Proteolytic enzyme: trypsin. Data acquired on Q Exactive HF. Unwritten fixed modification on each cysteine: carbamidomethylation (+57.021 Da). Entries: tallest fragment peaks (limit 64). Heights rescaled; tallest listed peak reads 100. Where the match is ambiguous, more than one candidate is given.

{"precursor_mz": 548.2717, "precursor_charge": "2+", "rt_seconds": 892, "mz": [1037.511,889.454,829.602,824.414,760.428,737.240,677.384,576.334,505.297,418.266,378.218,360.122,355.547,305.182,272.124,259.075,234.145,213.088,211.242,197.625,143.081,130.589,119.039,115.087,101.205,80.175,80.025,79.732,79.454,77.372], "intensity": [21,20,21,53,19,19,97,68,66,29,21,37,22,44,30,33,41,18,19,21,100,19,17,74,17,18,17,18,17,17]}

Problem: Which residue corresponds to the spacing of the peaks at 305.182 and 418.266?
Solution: Taking the difference yields 113.084, in agreement with leucine or isoleucine (L/I), residue mass 113.084.

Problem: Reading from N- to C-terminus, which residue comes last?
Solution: The residue is lysine (K).

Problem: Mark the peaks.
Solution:
234.145,y2 +SK
305.182,y3 +A
418.266,y4 +L
505.297,y5 +S
576.334,y6 +A
677.384,y7 +T
824.414,y8 +M(ox)
143.081,b2 +AA
272.124,b3 +E
115.087,a2

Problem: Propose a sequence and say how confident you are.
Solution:
1. AAEM(ox)TASLASK 0.99

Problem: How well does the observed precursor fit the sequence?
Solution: The theoretical value, m/z 548.2712, yields a relative error of +1.0 ppm.

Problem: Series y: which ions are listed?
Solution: y2, y3, y4, y5, y6, y7 and y8.